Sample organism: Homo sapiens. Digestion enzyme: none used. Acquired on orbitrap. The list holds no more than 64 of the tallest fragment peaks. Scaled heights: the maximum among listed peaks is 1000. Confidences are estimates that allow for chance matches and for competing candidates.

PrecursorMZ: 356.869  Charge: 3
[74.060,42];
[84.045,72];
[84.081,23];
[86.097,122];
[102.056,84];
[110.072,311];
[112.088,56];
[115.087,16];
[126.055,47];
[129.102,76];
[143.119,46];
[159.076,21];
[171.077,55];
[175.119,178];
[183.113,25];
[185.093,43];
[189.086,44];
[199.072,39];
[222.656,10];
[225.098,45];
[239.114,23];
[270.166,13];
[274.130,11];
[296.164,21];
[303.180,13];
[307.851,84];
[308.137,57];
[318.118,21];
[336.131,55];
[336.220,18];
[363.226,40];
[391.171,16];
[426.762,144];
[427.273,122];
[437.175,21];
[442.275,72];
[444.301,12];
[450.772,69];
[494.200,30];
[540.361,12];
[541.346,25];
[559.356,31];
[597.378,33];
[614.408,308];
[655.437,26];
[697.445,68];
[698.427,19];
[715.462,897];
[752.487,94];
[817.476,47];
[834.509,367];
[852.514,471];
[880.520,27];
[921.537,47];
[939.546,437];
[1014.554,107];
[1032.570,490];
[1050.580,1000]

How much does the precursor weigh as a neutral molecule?
The m/z less the proton mass (1.00728), all multiplied by 3, is 1067.585 Da.

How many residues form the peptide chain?
Number of residues: 9.

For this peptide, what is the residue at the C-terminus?
R = arginine.

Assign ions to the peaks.
175.119 (y1); 444.301 (y3); 222.656 (y3++); 614.408 (y5); 715.462 (y6); 852.514 (y7); 426.762 (y7++); 939.546 (y8); 427.273 (y3-NH3); 540.361 (y4-NH3); 597.378 (y5-NH3); 697.445 (y6-H2O); 698.427 (y6-NH3); 834.509 (y7-H2O); 921.537 (y8-H2O); 199.072 (b2-H2O); 336.131 (b3-H2O); 437.175 (b4-H2O); 494.200 (b5-H2O); 102.056 (a1); 189.086 (a2); 159.076 (internal-TG); 225.098 (internal-SH); 239.114 (internal-HT); 74.060 (imm(T)); 84.045 (imm(E-H2O)); 86.097 (imm(L/I)); 110.072 (imm(H)); 112.088 (imm(R-NH3))

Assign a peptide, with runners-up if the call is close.
ESHTGILRR [confident]

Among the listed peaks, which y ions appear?
y1, y3, y5, y6, y7 and y8.

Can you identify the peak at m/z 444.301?
m/z: 444.301 | Ion: y3 | Description: the last 3 residues (LRR), charge 1+

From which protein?
Methionine-R-sulfoxide reductase B2, mitochondrial (MSRB2, Q9Y3D2), residues 124 to 132.